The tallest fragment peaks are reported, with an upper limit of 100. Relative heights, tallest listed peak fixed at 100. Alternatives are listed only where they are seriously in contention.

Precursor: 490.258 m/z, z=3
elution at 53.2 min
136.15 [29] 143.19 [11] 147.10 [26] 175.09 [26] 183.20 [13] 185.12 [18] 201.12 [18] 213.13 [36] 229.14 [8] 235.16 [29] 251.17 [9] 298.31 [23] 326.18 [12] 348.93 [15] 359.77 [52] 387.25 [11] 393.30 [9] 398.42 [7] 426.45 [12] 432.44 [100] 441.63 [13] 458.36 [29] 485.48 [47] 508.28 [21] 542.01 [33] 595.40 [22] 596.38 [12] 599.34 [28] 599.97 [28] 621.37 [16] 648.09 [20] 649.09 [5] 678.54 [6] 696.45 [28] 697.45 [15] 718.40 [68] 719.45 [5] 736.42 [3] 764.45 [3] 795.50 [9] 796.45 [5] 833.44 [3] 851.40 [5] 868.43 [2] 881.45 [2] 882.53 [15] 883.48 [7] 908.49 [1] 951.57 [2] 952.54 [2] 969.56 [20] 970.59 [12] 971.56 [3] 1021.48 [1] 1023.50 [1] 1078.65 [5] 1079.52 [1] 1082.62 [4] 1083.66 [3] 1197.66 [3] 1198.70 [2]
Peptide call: ACPDLSSVTHAIVR, 0.99
Calculated mass: 1467.7504 Da
Cleavages seen: 8 of 13
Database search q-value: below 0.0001
From protein: HIRA-interacting protein 3 (Hirip3, Q8BLH7)
Residues: 17-30
Matched peaks:
147.10  a2
175.09  b2 or y1
298.31  y5 2+
348.93  y6 2+
398.42  y7 2+
432.44  y12 3+
441.63  y8 2+
458.36  y4
485.48  y9 2+
542.01  y10 2+ or b11 2+
595.40  y5
599.34  y11 2+
648.09  y12 2+ or b13 2+
678.54  y6-H2O
696.45  y6
697.45  y6 isotope
795.50  y7
796.45  y7 isotope
882.53  y8
883.48  y8 isotope
952.54  y9-NH3
969.56  y9
970.59  y9 isotope
1197.66  y11
1198.70  y11 isotope

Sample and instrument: Material from Mus musculus was analysed. Recorded for this sample: strain: TX1072 female embryonic stem cell line or derived clone; material: embryonic stem cell nuclear extract; extract: anti-FLAG immunoprecipitation, on-bead digest. The digestion used trypsin. Instrument and fragmentation method: Orbitrap Fusion, HCD. Fragment masses are of low resolution, good to about 0.5 m/z.